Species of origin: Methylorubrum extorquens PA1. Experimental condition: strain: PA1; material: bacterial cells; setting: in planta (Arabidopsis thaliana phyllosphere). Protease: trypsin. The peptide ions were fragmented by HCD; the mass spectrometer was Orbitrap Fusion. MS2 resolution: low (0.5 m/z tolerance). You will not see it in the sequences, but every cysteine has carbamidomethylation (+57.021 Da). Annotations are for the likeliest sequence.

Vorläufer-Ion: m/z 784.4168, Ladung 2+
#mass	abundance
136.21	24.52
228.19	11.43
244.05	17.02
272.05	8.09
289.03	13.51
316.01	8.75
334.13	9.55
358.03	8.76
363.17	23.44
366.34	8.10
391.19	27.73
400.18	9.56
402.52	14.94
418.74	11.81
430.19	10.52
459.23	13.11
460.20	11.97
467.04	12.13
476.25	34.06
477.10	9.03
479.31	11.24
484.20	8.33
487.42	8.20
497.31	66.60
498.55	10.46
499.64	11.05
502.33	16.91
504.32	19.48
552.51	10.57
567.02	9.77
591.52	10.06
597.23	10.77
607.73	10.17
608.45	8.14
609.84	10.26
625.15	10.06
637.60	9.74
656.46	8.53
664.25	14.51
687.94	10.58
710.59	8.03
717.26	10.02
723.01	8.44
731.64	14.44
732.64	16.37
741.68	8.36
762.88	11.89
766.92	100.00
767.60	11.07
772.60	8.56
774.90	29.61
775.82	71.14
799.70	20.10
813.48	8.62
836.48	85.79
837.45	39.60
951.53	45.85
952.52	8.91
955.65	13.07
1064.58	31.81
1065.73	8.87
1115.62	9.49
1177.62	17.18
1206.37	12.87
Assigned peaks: 400.18 y4, 497.31 y5, 836.48 y8, 418.74 y8^2+, 951.53 y9, 476.25 y9^2+, 1064.58 y10, 1177.62 y11, 228.19 b3, 391.19 b4, 504.32 b5, 479.31 y5-18, 363.17 a4, 775.82 prec-18^2+, 136.21 immonium Y, 837.45 y8 13C, 952.52 y9 13C, 1065.73 y10 13C
ID: GLGYLIDPNQPPGRA
Certainty: 99%
Modifications: none
Formula: C70H110N20O21
Backbone bonds with an ion: 7 of 14
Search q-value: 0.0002
Organism: Methylorubrum extorquens
Order not shown by the fragments: G1-G3, P8-Q10, P12-A15